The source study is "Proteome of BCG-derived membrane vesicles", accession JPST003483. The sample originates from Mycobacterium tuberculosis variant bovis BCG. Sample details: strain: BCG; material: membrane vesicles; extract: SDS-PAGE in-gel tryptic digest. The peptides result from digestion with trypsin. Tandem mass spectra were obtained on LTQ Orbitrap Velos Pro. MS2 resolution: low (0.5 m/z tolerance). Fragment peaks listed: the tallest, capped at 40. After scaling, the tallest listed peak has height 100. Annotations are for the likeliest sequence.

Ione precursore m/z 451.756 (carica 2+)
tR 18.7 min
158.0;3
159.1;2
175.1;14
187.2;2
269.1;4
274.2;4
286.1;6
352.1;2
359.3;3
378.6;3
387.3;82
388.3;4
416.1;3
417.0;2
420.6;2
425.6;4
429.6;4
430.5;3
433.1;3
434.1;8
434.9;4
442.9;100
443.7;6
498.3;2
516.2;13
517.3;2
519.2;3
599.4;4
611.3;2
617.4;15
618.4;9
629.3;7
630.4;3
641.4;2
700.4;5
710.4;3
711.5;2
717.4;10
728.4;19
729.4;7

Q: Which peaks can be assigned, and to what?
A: 175.1 y1 +R | 274.2 y2 +V | 617.4 y5 +TEL | 286.1 b2 +ER | 629.3 b5 +TEL | 728.4 b6 +V | 158.0 y1-NH3 | 599.4 y5-H2O | 269.1 b2-NH3 | 611.3 b5-H2O | 710.4 b6-H2O | 359.3 a3 | 700.4 a6 | 387.3 y3 or y6++ | 516.2 b4 or y4 | 442.9 prec-H2O++ | 630.4 b5 M+1 | 729.4 b6 M+1

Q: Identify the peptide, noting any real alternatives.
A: ERTELVR
Reliability: 0.99